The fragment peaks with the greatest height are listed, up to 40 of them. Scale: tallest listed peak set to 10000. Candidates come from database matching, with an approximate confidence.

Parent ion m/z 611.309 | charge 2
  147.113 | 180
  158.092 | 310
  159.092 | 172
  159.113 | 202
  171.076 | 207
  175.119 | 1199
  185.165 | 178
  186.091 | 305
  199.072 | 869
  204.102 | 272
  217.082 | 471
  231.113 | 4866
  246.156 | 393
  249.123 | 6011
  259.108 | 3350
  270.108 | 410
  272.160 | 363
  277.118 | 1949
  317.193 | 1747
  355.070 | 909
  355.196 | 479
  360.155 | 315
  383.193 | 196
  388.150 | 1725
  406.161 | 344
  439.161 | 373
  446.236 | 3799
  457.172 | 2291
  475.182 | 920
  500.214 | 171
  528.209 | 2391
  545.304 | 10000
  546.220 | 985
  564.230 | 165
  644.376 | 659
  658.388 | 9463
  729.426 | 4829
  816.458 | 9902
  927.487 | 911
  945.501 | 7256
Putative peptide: EFESAIVEAAR (99%)
Modifications: none
Calculated mass: 1220.6037 Da
Protein: Spliceosome associated factor 3, U4/U6 recycling protein (Sart3, Q9JLI8)
Location: 234-244
Assignments: 175.119 [y1 +R] | 246.156 [y2 +A] | 317.193 [y3 +A] | 446.236 [y4 +E] | 545.304 [y5 +V] | 658.388 [y6 +I] | 729.426 [y7 +A] | 816.458 [y8 +S] | 945.501 [y9 +E] | 277.118 [b2 +EF] | 406.161 [b3 +E] | 564.230 [b5 +SA] | 158.092 [y1-NH3] | 927.487 [y9-H2O] | 259.108 [b2-H2O] | 388.150 [b3-H2O] | 475.182 [b4-H2O] | 546.220 [b5-H2O] | 249.123 [a2] | 199.072 [int. ES-H2O] | 217.082 [int. ES] | 272.160 [int. SAI]

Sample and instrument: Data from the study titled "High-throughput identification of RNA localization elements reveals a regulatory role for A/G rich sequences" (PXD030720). In terms of species, the sample is from Mus musculus. Experimental condition: material: RNA pull-down eluate from differentiated neuronal cell lysate; extract: desthiobiotinylated RNA affinity purification. The protein sample was treated with trypsin for digestion. Note that the instrument was Q Exactive HF. Where isotope peaks gave a fragment's charge, it was converted to its singly charged m/z.